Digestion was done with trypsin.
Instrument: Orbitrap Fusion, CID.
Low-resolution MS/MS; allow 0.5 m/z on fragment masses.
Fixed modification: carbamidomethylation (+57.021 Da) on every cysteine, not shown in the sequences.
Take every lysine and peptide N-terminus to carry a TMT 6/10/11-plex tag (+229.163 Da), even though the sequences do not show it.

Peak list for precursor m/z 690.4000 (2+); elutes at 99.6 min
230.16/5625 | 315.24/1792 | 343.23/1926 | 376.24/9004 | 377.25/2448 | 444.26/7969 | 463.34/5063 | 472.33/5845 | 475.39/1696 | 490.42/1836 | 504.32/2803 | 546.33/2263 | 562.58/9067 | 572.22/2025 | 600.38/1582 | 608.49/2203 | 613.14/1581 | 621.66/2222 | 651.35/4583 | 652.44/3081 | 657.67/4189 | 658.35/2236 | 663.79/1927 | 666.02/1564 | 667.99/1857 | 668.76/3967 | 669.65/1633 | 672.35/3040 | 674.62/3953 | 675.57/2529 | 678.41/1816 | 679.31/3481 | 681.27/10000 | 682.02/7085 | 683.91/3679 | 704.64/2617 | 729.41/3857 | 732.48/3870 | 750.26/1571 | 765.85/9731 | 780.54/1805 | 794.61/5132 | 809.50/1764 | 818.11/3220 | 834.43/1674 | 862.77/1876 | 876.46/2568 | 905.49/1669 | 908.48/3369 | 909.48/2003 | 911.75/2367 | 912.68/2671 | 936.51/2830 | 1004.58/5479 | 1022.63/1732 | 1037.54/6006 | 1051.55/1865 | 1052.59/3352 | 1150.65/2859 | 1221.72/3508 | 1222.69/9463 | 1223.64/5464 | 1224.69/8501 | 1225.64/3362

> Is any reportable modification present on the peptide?
No, none.

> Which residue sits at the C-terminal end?
Lysine (K).

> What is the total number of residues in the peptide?
A total of 7 residues.

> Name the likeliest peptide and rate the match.
LEQEFQK (prob. 99%)

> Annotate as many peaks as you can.
376.24 is y1; 504.32 is y2; 651.35 is y3; 780.54 is y4; 908.48 is y5; 1037.54 is y6; 343.23 is b1; 472.33 is b2; 600.38 is b3; 729.41 is b4; 876.46 is b5; 1004.58 is b6; 315.24 is a1; 444.26 is a2; 572.22 is a3; 681.27 is precursor-H2O++; 377.25 is y1 iso1; 909.48 is y5 iso1

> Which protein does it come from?
Testis-expressed protein 2 (TEX2, Q8IWB9), residues 1082 to 1088.

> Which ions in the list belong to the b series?
b1, b2, b3, b4, b5 and b6.